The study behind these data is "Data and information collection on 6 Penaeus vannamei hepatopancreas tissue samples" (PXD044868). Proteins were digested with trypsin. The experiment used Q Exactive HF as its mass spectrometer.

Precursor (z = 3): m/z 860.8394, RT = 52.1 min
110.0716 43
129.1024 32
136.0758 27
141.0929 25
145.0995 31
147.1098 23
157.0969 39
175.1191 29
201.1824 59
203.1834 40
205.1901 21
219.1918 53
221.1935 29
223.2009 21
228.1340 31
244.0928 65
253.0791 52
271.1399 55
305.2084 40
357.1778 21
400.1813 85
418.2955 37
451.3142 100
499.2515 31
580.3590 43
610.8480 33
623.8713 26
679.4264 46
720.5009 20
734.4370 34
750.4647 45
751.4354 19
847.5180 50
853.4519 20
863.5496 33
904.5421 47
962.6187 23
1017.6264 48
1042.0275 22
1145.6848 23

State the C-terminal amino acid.
Residue: lysine (K).

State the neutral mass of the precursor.
That works out to 2579.496 Da: (m/z − 1.00728) × 3.

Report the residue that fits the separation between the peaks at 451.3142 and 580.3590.
A residue mass of 129.0426, that of glutamate (E), matches the observed gap of 129.0448.

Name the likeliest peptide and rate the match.
1. [iTRAQ8plex]-LGSTAIGIQTSEGVVLAVEK[iTRAQ8plex], very strong

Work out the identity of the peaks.
451.3142 is y1 | 847.5180 is b6 | 1017.6264 is b8 | 904.5421 is b7 | 679.4264 is y3 | 750.4647 is y4 | 580.3590 is y2 | 418.2955 is b1 | 734.4370 is b5 | 863.5496 is y5 | 1145.6848 is b9 | 962.6187 is y6